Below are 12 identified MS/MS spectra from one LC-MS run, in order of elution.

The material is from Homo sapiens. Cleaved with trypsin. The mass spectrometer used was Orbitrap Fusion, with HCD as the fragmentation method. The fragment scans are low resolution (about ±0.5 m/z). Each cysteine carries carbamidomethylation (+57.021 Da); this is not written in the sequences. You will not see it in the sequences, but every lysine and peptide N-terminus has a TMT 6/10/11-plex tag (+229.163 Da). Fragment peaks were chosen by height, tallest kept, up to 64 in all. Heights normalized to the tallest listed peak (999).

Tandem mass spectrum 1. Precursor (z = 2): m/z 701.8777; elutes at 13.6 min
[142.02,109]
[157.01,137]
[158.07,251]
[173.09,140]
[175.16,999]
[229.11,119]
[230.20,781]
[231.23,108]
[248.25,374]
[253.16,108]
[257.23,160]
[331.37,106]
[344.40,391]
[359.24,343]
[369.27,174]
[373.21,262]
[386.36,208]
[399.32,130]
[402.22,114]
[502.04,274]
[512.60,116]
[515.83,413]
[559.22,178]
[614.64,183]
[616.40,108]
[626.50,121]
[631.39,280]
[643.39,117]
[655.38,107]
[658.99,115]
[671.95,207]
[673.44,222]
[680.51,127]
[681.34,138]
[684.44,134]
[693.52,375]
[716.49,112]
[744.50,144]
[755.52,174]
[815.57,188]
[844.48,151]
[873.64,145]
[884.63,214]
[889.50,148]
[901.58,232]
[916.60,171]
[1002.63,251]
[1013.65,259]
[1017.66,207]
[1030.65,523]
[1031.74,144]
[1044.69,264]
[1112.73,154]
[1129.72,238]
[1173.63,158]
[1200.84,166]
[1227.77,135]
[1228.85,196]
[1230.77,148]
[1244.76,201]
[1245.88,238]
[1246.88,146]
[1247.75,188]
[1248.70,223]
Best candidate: RQEEEEVVR
Match probability: 99%
Modified residues: only the fixed ones
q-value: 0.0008
Protein: YTH domain-containing family protein 1 (YTHDF1, Q9BYJ9)
Location: 542-550
Precursor neutral mass: 1401.741 Da
Fragment ions: 175.16 -> y1+, 373.21 -> y3+, 631.39 -> y5+, 889.50 -> y7+, 1017.66 -> y8+, 386.36 -> b1+, 643.39 -> b3+, 901.58 -> b5+, 1030.65 -> b6+, 515.83 -> b6++, 1129.72 -> b7+, 1228.85 -> b8+, 257.23 -> y2-NH3+, 626.50 -> b3-NH3+, 755.52 -> b4-NH3+, 1013.65 -> b6-NH3+, 1031.74 -> b6+ 13C

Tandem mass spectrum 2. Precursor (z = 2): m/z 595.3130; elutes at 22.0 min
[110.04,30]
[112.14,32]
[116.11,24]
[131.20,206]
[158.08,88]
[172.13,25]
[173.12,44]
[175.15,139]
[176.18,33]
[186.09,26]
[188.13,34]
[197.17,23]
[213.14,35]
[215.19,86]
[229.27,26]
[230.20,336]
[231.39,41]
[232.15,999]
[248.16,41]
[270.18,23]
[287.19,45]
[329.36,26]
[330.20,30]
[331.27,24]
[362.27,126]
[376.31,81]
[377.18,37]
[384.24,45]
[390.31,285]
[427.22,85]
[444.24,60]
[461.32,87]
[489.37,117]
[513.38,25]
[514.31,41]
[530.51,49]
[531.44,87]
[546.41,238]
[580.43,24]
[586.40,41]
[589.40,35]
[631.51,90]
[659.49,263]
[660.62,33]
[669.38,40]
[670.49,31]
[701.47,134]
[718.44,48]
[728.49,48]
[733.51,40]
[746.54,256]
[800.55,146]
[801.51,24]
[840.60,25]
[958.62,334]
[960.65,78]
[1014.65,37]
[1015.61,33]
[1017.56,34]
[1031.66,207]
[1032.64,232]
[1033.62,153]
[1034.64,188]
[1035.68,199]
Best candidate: CVGLSPDGR
Match probability: 99%
Modified residues: only the fixed ones
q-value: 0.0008
Protein: Periodic tryptophan protein 2 homolog (PWP2, Q15269)
Location: 60-68
Precursor neutral mass: 1188.611 Da
Fragment ions: 175.15 -> y1+, 232.15 -> y2+, 444.24 -> y4+, 531.44 -> y5+, 701.47 -> y7+, 800.55 -> y8+, 390.31 -> b1+, 489.37 -> b2+, 546.41 -> b3+, 659.49 -> b4+, 746.54 -> b5+, 958.62 -> b7+, 1015.61 -> b8+, 215.19 -> y2-NH3+, 329.36 -> y3-H2O+, 330.20 -> y3-NH3+, 427.22 -> y4-NH3+, 513.38 -> y5-H2O+, 514.31 -> y5-NH3+, 728.49 -> b5-H2O+, 362.27 -> a1+, 461.32 -> a2+, 631.51 -> a4+, 586.40 -> precursor-H2O++, 660.62 -> b4+ 13C, 801.51 -> y8+ 13C

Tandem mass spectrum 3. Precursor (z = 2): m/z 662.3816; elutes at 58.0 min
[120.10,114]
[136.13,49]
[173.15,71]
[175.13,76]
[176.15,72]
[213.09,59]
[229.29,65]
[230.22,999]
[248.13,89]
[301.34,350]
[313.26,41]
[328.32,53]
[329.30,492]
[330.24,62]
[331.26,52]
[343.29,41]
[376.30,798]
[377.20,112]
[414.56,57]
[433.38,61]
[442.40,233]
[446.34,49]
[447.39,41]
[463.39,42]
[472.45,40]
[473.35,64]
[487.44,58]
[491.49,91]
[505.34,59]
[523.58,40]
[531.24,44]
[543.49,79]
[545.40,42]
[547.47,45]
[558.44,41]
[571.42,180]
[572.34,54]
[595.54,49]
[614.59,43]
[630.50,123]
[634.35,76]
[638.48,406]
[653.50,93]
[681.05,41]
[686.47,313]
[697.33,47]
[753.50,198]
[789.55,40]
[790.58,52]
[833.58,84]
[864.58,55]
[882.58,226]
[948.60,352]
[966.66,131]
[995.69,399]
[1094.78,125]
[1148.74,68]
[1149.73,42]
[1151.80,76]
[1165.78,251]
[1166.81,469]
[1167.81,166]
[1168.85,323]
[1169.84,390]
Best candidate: VIEDFDK
Match probability: 99%
Modified residues: only the fixed ones
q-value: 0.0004
Protein: Testis-specific Y-encoded-like protein 2 (TSPYL2, Q9H2G4)
Location: 609-615
Precursor neutral mass: 1322.749 Da
Fragment ions: 376.30 -> y1+, 491.49 -> y2+, 638.48 -> y3+, 753.50 -> y4+, 882.58 -> y5+, 995.69 -> y6+, 329.30 -> b1+, 442.40 -> b2+, 571.42 -> b3+, 686.47 -> b4+, 833.58 -> b5+, 948.60 -> b6+, 473.35 -> y2-H2O+, 864.58 -> y5-H2O+, 301.34 -> a1+, 414.56 -> a2+, 543.49 -> a3+, 653.50 -> precursor-H2O++, 120.10 -> imm F, 377.20 -> y1+ 13C, 572.34 -> b3+ 13C

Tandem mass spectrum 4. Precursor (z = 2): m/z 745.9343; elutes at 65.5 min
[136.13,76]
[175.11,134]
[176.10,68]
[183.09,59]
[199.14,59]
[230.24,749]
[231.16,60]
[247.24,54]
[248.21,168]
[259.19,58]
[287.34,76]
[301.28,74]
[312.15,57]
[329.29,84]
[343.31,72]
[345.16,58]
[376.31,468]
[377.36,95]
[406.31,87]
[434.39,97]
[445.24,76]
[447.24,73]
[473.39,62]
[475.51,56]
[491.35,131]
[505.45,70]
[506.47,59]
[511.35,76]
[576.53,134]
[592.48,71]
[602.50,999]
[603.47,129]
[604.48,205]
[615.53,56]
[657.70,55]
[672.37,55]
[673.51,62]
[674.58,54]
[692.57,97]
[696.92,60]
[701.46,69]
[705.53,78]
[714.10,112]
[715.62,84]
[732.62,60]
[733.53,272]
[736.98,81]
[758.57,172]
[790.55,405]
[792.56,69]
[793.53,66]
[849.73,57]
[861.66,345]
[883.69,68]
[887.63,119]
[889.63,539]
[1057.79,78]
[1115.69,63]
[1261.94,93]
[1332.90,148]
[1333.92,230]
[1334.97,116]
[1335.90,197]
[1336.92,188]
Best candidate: GFGLEGVPEK
Match probability: 99%
Modified residues: only the fixed ones
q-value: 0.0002
Protein: Transcription factor 20 (TCF20, Q9UGU0)
Location: 437-446
Precursor neutral mass: 1489.854 Da
Fragment ions: 376.31 -> y1+, 505.45 -> y2+, 602.50 -> y3+, 701.46 -> y4+, 758.57 -> y5+, 887.63 -> y6+, 1057.79 -> y8+, 287.34 -> b1+, 434.39 -> b2+, 491.35 -> b3+, 604.48 -> b4+, 733.53 -> b5+, 790.55 -> b6+, 889.63 -> b7+, 1115.69 -> b9+, 473.39 -> b3-H2O+, 715.62 -> b5-H2O+, 259.19 -> a1+, 406.31 -> a2+, 576.53 -> a4+, 705.53 -> a5+, 861.66 -> a7+, 736.98 -> precursor-H2O++, 377.36 -> y1+ 13C, 603.47 -> y3+ 13C

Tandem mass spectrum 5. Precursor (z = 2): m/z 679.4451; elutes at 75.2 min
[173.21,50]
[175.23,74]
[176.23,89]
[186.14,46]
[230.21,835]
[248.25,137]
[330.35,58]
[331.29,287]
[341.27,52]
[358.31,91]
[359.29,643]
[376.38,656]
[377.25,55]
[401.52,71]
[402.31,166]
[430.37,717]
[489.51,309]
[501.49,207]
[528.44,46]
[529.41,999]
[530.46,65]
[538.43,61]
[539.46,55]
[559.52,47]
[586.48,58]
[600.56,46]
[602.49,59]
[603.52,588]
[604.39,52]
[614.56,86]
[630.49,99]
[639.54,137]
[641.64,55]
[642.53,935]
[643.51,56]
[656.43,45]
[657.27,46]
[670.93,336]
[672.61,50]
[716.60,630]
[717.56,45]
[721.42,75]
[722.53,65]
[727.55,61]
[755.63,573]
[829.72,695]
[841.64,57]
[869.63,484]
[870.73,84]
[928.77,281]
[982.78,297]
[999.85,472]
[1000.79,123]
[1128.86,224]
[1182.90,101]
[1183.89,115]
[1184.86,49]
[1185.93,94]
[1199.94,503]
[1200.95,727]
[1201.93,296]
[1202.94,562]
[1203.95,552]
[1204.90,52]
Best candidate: EAVLLNLK
Match probability: 99%
Modified residues: only the fixed ones
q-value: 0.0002
Protein: Large ribosomal subunit protein mL44 (MRPL44, Q9H9J2)
Location: 113-120
Precursor neutral mass: 1356.876 Da
Fragment ions: 376.38 -> y1+, 489.51 -> y2+, 603.52 -> y3+, 716.60 -> y4+, 829.72 -> y5+, 928.77 -> y6+, 999.85 -> y7+, 359.29 -> b1+, 430.37 -> b2+, 529.41 -> b3+, 642.53 -> b4+, 755.63 -> b5+, 869.63 -> b6+, 982.78 -> b7+, 358.31 -> y1-H2O+, 586.48 -> y3-NH3+, 331.29 -> a1+, 402.31 -> a2+, 501.49 -> a3+, 614.56 -> a4+, 727.55 -> a5+, 841.64 -> a6+, 670.93 -> precursor-H2O++, 377.25 -> y1+ 13C, 530.46 -> b3+ 13C, 604.39 -> y3+ 13C, 643.51 -> b4+ 13C, 717.56 -> y4+ 13C, 870.73 -> b6+ 13C, 1000.79 -> y7+ 13C

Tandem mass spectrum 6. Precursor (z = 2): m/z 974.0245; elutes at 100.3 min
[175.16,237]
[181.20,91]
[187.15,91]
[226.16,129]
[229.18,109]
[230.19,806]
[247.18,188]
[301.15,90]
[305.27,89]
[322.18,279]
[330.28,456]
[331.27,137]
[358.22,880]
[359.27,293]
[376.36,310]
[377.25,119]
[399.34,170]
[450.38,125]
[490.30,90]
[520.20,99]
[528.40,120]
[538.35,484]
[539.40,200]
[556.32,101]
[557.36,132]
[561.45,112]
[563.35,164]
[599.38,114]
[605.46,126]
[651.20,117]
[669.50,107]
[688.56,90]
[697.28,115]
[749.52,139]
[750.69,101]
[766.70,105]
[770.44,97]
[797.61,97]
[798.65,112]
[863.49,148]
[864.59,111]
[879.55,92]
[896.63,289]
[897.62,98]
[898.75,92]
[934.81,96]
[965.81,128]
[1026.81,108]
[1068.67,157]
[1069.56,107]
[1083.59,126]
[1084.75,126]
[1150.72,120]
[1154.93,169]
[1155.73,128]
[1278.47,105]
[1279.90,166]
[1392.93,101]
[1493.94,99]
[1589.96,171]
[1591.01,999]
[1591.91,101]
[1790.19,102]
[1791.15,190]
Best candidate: QPTLQAAELIDSEFR
Match probability: 99%
Modified residues: only the fixed ones
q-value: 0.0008
Protein: TATA-binding protein-associated factor 172 (BTAF1, O14981)
Location: 187-201
Precursor neutral mass: 1946.034 Da
Fragment ions: 175.16 -> y1+, 322.18 -> y2+, 538.35 -> y4+, 879.55 -> y7+, 1150.72 -> y10+, 1589.96 -> y14+, 358.22 -> b1+, 556.32 -> b3+, 669.50 -> b4+, 797.61 -> b5+, 1068.67 -> b8+, 305.27 -> y2-NH3+, 330.28 -> a1+, 528.40 -> a3+, 359.27 -> b1+ 13C, 1069.56 -> b8+ 13C

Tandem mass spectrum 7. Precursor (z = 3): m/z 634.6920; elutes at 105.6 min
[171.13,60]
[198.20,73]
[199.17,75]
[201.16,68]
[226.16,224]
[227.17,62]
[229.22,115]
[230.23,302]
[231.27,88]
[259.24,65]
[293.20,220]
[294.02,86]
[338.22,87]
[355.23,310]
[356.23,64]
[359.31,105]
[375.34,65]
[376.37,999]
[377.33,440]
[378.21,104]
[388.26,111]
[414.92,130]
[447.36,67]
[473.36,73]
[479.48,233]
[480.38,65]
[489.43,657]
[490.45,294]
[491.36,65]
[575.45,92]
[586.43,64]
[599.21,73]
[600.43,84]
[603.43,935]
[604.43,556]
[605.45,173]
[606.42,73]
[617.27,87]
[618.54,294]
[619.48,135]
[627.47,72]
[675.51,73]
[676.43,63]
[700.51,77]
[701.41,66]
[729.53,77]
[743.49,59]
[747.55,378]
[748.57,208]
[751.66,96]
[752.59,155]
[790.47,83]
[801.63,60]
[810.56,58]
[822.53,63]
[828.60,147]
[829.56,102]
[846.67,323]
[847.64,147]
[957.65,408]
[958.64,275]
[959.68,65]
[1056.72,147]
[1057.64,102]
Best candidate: FPEPQEVVEELK
Match probability: 99%
Modified residues: only the fixed ones
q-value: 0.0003
Protein: Selenoprotein H (SELENOH, Q8IZQ5)
Location: 107-118
Precursor neutral mass: 1901.054 Da
Fragment ions: 376.37 -> y1+, 489.43 -> y2+, 618.54 -> y3+, 747.55 -> y4+, 846.67 -> y5+, 473.36 -> y6++, 603.43 -> b3+, 700.51 -> b4+, 828.60 -> b5+, 957.65 -> b6+, 479.48 -> b6++, 359.31 -> y1-NH3+, 600.43 -> y3-H2O+, 729.53 -> y4-H2O+, 810.56 -> b5-H2O+, 575.45 -> a3+, 414.92 -> b5++ or y5-H2O++, 1056.72 -> b7+ or y7-H2O+, 490.45 -> y2+ 13C, 619.48 -> y3+ 13C, 748.57 -> y4+ 13C, 847.64 -> y5+ 13C, 958.64 -> b6+ 13C

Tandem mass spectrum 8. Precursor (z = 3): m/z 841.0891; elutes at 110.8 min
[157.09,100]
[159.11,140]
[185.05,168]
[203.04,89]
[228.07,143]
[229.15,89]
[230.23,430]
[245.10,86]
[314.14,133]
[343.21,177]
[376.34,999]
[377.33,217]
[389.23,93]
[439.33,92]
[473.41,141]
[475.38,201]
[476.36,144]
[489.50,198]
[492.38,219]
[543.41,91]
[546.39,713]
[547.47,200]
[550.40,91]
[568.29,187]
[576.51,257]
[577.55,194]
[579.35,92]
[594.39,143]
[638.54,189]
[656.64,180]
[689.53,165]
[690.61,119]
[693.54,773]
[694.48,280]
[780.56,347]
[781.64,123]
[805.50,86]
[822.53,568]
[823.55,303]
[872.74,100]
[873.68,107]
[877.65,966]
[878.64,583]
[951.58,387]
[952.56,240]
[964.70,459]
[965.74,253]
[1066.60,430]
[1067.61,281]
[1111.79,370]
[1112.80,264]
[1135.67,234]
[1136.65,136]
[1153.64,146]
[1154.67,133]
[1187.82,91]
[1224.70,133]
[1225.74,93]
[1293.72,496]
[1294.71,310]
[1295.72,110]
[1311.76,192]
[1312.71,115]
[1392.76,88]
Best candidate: FDSNEEDSASVFSPSFGLK
Match probability: 99%
Modified residues: only the fixed ones
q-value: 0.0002
Protein: DNA topoisomerase 2-beta (TOP2B, Q02880)
Location: 1464-1482
Precursor neutral mass: 2520.245 Da
Fragment ions: 376.34 -> y1+, 489.50 -> y2+, 546.39 -> y3+, 693.54 -> y4+, 780.56 -> y5+, 877.65 -> y6+, 964.70 -> y7+, 1111.79 -> y8+, 492.38 -> b2+, 579.35 -> b3+, 822.53 -> b5+, 951.58 -> b6+, 1066.60 -> b7+, 1153.64 -> b8+, 1224.70 -> b9+, 1311.76 -> b10+, 656.64 -> b10++, 805.50 -> b5-NH3+, 1135.67 -> b8-H2O+, 1392.76 -> b11-H2O+, 547.47 -> y3+ 13C, 694.48 -> y4+ 13C, 781.64 -> y5+ 13C, 823.55 -> b5+ 13C, 878.64 -> y6+ 13C, 952.56 -> b6+ 13C, 965.74 -> y7+ 13C, 1067.61 -> b7+ 13C, 1112.80 -> y8+ 13C, 1136.65 -> b8-H2O+ 13C, 1154.67 -> b8+ 13C, 1225.74 -> b9+ 13C, 1312.71 -> b10+ 13C

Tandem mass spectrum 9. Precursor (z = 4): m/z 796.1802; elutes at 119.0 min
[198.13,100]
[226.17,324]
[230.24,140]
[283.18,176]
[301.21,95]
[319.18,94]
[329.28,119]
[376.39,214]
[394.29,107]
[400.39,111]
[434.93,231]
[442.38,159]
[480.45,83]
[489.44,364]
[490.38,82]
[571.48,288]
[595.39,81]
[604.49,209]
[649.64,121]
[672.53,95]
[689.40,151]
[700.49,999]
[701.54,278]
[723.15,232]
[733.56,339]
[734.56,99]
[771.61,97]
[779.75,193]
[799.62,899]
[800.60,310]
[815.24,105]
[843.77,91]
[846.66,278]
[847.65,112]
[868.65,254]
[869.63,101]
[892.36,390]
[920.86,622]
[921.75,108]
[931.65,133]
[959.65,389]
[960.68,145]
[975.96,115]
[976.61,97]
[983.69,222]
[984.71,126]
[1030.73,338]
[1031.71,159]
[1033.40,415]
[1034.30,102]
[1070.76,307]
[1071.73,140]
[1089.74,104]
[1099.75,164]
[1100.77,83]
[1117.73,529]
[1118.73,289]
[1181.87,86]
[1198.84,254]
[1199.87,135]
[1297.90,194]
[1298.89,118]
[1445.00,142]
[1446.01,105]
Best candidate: VLEEVCASPQGPGALFVQSHLEDLK
Match probability: 99%
Modified residues: only the fixed ones
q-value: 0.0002
Protein: RRP12-like protein (RRP12, Q5JTH9)
Location: 794-818
Precursor neutral mass: 3180.692 Da
Fragment ions: 376.39 -> y1+, 489.44 -> y2+, 604.49 -> y3+, 733.56 -> y4+, 846.66 -> y5+, 983.69 -> y6+, 1070.76 -> y7+, 1198.84 -> y8+, 1297.90 -> y9+, 649.64 -> y9++, 1445.00 -> y10+, 723.15 -> y10++, 779.75 -> y11++, 815.24 -> y12++, 843.77 -> y13++, 892.36 -> y14++, 595.39 -> y14+++, 920.86 -> y15++, 1033.40 -> y17++, 689.40 -> y17+++, 329.28 -> b1+, 442.38 -> b2+, 571.48 -> b3+, 700.49 -> b4+, 799.62 -> b5+, 959.65 -> b6+, 1030.73 -> b7+, 1117.73 -> b8+, 1099.75 -> b8-H2O+, 672.53 -> a4+, 771.61 -> a5+, 931.65 -> a6+, 1089.74 -> a8+, 490.38 -> y2+ 13C, 701.54 -> b4+ 13C, 734.56 -> y4+ 13C, 800.60 -> b5+ 13C, 847.65 -> y5+ 13C, 960.68 -> b6+ 13C, 1031.71 -> b7+ 13C, 1071.73 -> y7+ 13C, 1100.77 -> b8-H2O+ 13C, 1118.73 -> b8+ 13C, 1199.87 -> y8+ 13C, 1298.89 -> y9+ 13C, 1446.01 -> y10+ 13C

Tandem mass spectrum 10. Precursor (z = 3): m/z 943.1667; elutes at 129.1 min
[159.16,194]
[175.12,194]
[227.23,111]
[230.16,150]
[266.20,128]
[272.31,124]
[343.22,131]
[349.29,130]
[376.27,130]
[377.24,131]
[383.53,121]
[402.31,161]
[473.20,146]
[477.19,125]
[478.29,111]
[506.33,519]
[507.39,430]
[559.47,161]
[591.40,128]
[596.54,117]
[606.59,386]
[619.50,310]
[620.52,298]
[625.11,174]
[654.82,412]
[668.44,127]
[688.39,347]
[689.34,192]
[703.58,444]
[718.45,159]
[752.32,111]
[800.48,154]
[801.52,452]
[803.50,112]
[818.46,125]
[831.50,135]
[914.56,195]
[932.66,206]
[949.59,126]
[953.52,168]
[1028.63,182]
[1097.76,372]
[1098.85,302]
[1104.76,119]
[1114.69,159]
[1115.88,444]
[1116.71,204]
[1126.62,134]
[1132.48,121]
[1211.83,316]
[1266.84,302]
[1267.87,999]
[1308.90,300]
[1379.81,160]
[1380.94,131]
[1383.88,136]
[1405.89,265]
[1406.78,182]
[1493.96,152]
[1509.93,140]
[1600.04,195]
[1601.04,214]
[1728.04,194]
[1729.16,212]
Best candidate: SLEEILNSIPPPPPPAMTNEAGAPR
Match probability: 99%
Modified residues: only the fixed ones
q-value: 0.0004
Protein: Structural maintenance of chromosomes protein 4 (SMC4, Q9NTJ3)
Location: 57-81
Precursor neutral mass: 2826.478 Da
Fragment ions: 175.12 -> y1+, 272.31 -> y2+, 343.22 -> y3+, 1114.69 -> y11+, 1211.83 -> y12+, 606.59 -> y12++, 1308.90 -> y13+, 654.82 -> y13++, 1405.89 -> y14+, 703.58 -> y14++, 752.32 -> y15++, 1600.04 -> y16+, 559.47 -> b3+, 688.39 -> b4+, 801.52 -> b5+, 914.56 -> b6+, 1028.63 -> b7+, 1115.88 -> b8+, 932.66 -> b16-H2O++, 1097.76 -> b8-H2O+ or y11-NH3+, 689.34 -> b4+ 13C, 1116.71 -> b8+ 13C, 1406.78 -> y14+ 13C, 1601.04 -> y16+ 13C

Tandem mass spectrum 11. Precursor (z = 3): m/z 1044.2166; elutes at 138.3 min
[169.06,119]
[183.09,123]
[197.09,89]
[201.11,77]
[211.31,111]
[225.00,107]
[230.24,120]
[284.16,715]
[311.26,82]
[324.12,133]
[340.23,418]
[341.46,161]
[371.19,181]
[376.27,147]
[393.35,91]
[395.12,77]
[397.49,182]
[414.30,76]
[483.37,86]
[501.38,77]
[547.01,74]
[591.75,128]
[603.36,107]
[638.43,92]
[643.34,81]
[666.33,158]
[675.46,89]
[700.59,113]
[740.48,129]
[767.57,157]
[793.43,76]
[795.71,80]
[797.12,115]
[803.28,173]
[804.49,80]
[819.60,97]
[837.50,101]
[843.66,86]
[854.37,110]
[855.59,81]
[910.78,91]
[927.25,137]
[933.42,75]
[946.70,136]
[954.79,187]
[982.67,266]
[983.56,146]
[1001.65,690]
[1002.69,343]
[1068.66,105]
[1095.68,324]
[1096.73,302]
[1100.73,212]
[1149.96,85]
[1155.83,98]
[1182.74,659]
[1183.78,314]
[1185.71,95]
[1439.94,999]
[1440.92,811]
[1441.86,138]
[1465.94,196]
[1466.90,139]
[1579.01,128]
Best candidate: YSWTSQLSPADLIPLEVPTGASSPTQR
Match probability: 99%
Modified residues: only the fixed ones
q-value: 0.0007
Protein: DNA polymerase subunit gamma-1 (POLG, P54098)
Location: 233-259
Precursor neutral mass: 3129.628 Da
Fragment ions: 501.38 -> y4+, 675.46 -> y6+, 1001.65 -> y10+, 1100.73 -> y11+, 1439.94 -> y14+, 393.35 -> b1+, 767.57 -> b4+, 982.67 -> b6+, 1095.68 -> b7+, 1465.94 -> b11+, 1579.01 -> b12+, 483.37 -> y4-H2O+, 1155.83 -> b19-H2O++, 638.43 -> a3+, 837.50 -> b13-H2O++ or b5-NH3+, 1182.74 -> b8+ or y23++, 983.56 -> b6+ 13C, 1002.69 -> y10+ 13C, 1440.92 -> y14+ 13C, 1466.90 -> b11+ 13C

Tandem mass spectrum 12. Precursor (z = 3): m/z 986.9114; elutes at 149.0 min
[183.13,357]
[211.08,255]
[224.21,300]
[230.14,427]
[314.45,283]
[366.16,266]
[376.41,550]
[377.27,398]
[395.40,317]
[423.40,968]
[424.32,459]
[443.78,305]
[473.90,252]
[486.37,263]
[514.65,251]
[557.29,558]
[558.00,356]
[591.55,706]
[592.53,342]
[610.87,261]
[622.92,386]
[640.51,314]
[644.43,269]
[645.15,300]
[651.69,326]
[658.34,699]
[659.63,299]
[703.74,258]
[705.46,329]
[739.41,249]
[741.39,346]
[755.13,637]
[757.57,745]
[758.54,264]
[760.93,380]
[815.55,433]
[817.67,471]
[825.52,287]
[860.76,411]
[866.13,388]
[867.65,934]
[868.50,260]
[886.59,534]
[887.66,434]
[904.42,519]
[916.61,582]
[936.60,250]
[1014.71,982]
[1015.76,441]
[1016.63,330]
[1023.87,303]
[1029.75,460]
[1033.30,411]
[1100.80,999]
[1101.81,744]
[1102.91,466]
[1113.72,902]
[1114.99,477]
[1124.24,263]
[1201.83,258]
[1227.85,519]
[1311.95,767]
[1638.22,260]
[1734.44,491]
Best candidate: DLVTVEQVLPPVEPIPLGELSQK
Match probability: 90%
Modified residues: only the fixed ones
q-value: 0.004
Protein: Protein FAM83F (FAM83F, Q8NEG4)
Location: 377-399
Precursor neutral mass: 2957.712 Da
Fragment ions: 376.41 -> y1+, 591.55 -> y3+, 1100.80 -> y8+, 1201.83 -> y20++, 658.34 -> b4+, 757.57 -> b5+, 886.59 -> b6+, 1014.71 -> b7+, 1113.72 -> b8+, 760.93 -> b12++, 486.37 -> y2-H2O+, 640.51 -> b4-H2O+, 739.41 -> b5-H2O+, 592.53 -> y3+ 13C, 758.54 -> b5+ 13C, 1015.76 -> b7+ 13C